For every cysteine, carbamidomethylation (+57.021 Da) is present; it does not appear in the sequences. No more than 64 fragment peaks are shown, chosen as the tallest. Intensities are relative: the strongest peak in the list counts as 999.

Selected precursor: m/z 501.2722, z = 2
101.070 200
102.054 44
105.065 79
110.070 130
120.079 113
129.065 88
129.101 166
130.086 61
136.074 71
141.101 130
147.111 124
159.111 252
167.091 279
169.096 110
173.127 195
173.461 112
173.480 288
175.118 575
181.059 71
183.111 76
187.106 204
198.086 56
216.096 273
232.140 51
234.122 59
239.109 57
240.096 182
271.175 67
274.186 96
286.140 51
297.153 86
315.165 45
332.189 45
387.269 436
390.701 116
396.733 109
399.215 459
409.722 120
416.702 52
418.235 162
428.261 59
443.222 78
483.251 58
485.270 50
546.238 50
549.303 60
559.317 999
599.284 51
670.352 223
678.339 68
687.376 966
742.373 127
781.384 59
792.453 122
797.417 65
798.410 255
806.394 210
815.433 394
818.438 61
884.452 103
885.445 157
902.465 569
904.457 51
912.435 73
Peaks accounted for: 175.118 (y1+ +R), 274.186 (y2+ +V), 387.269 (y3+ +L), 559.317 (y5+ +GD), 687.376 (y6+ +Q), 815.433 (y7+ +Q), 902.465 (y8+ +S), 187.106 (b2+ +VS), 315.165 (b3+ +Q), 443.222 (b4+ +Q), 485.270 (y4-NH3+), 670.352 (y6-NH3+), 797.417 (y7-H2O+), 798.410 (y7-NH3+), 399.215 (y7-H2O++), 884.452 (y8-H2O+), 885.445 (y8-NH3+), 169.096 (b2-H2O+), 297.153 (b3-H2O+), 159.111 (a2+), 198.086 (int(SQ-H2O)), 216.096 (int(SQ)), 286.140 (int(GDL)), 101.070 (immonium Q)
Sequence: VSQQGDLVR
Estimated confidence: very high
Could also be: none close
Modified residues: none; Explained intensity: 62%; Bonds covered: 7 of 8; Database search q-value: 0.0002; Taxon: Labeo rohita; Stretches of unproven order: G5-D6

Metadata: Species: Labeo rohita. Recorded for this sample: material: intestine tissue; treatment: vehicle (PBS injection); time: 48 hours post infection. Protease used: trypsin. Fragment spectra were generated by HCD and measured on Orbitrap Fusion.